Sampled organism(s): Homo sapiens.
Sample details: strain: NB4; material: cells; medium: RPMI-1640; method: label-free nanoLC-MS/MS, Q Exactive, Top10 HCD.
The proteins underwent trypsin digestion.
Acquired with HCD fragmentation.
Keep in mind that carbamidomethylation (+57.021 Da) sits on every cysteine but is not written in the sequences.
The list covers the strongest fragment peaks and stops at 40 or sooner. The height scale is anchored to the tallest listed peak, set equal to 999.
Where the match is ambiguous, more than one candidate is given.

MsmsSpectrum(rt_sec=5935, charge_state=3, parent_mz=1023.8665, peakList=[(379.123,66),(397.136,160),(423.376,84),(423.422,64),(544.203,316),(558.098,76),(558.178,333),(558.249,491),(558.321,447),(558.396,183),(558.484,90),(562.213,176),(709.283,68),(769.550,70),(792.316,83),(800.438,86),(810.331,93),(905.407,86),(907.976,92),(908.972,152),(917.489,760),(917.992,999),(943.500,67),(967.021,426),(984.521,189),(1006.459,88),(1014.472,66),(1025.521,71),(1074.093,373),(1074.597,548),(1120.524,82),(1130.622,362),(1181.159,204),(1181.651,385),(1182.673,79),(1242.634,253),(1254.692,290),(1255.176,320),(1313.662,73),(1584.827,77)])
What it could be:
- (pyro)-QESSFFTLTIVPHGYTEVANIPVARPGR [fairly high]
Chemical formula: C140H213N37O41
Precursor mass error: +1.9 ppm
Protein: Intermembrane lipid transfer protein VPS13C (VPS13C, Q709C8)
Location: 2483-2510
Organism: Homo sapiens
Marked peaks: 917.99 y17²⁺+i; 917.49 y17²⁺; 1074.60 y20²⁺+i; 967.02 y18²⁺; 1181.65 y22²⁺+i; 1074.09 y20²⁺; 1130.62 y21²⁺; 544.20 b5-H2O; 1254.69 y23²⁺; 1181.16 y22²⁺; 562.21 b5; 397.14 b4-H2O; 908.97 y17-NH3²⁺; 810.33 b7; 1006.46 b9-H2O; 905.41 b8-H2O; 800.44 y15²⁺; 792.32 b7-H2O; 1120.52 b10-NH3; 709.28 b6